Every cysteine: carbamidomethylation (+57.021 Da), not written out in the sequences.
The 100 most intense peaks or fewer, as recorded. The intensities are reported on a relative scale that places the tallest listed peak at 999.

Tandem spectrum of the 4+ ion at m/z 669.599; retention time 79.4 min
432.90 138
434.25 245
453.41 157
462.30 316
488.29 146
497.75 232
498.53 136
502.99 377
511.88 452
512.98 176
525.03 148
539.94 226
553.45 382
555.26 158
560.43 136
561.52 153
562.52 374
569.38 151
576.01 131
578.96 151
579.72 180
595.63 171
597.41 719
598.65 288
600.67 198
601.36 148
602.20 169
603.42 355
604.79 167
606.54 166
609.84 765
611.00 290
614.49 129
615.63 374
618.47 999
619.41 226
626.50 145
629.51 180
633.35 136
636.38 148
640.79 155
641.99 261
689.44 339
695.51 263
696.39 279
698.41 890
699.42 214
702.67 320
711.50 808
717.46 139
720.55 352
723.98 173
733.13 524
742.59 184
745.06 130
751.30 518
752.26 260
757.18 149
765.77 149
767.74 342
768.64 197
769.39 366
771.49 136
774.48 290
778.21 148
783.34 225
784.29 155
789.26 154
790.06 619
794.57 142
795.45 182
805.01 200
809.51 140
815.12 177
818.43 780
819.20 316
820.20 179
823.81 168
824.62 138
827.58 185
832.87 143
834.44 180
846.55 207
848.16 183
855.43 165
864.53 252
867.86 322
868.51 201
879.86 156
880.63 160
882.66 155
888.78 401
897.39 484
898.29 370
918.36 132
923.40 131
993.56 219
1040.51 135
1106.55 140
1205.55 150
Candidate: GTETHGLVQVTLLDTVELATYCVR
Estimated confidence: 99%
Molecular formula: C116H191N31O39S
Calculated mass: 2674.3636 Da
Share of listed intensity explained: 23%
Cleavages seen: 12 of 23
Observed mass: 2674.367 Da
Stretches of unproven order: G1-L7, L13-D14, T15-E17, C22-R24
Fragment matches:
434.25,y3
597.41,y4
698.41,y5
769.39,y6
882.66,y7
720.55,y12 2+
827.58,y14 2+
696.39,b7
795.45,b8
923.40,b9
462.30,b9 2+
511.88,b10 2+
562.52,b11 2+
733.13,b14 2+
897.39,b17 2+
699.42,y5 isotope

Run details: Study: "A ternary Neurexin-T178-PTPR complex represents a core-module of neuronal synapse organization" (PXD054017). Species in the dataset: Mus musculus and Rattus norvegicus. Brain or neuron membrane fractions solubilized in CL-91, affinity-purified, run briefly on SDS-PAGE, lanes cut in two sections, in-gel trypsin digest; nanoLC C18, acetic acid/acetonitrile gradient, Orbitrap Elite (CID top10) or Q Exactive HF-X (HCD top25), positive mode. Digestion protease: trypsin. Peptides were fragmented with CID. Fragments were measured at unit resolution, so match them within 0.5 m/z.